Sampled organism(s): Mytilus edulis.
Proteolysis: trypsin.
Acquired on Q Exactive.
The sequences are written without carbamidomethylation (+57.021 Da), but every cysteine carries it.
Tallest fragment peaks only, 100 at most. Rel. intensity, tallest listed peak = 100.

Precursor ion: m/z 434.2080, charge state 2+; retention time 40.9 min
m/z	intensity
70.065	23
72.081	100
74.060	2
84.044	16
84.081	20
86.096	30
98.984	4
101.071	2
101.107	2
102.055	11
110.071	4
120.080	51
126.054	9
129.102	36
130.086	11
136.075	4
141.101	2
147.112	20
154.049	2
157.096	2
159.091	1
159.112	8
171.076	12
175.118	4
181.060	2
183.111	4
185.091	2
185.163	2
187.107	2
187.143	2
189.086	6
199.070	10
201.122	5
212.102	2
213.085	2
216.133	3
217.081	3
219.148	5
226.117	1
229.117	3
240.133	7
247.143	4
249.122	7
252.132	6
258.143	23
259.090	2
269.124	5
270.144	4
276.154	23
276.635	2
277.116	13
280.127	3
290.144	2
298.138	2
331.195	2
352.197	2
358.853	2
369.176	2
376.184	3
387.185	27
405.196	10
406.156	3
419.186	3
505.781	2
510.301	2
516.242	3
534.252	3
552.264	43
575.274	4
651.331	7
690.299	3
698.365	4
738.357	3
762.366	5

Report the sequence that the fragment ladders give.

The precursor is at m/z 434.2080, its charge is 2+, and its neutral mass is 866.401 Da.

y series, C-terminal residue first, counted from water plus a proton (19.018):
y1 147.112: +128.094 = K
y2 276.154: +129.042 = E
y3 405.196: +129.042 = E
y4 552.264: +147.068 = F
y5 651.331: +99.067 = V
y6 738.357: +87.026 = S
From the last y ion to the intact peptide (MH+): 129.05 = E

We match the spectrum to ESVFEEK, calculated mass 866.402 Da.

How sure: 99%
Identified fragments: 72.081 -> V immonium, 84.044 -> E-H2O immonium, 84.081 -> K-NH3 immonium, 101.107 -> K immonium, 102.055 -> a1, 120.080 -> F immonium, 129.102 -> y1-H2O, 130.086 -> y1-NH3, 147.112 -> y1, 159.112 -> internal SV-CO, 187.107 -> internal SV, 189.086 -> a2, 199.070 -> b2-H2O, 217.081 -> b2, 219.148 -> internal VF-CO, 247.143 -> internal VF, 249.122 -> internal FE-CO, 258.143 -> y2-H2O, 259.090 -> internal EE, 276.154 -> y2, 276.635 -> y4++, 277.116 -> internal FE, 298.138 -> b3-H2O, 376.184 -> internal VFE, 387.185 -> y3-H2O, 405.196 -> y3, 406.156 -> internal FEE, 534.252 -> y4-H2O, 552.264 -> y4, 651.331 -> y5, 738.357 -> y6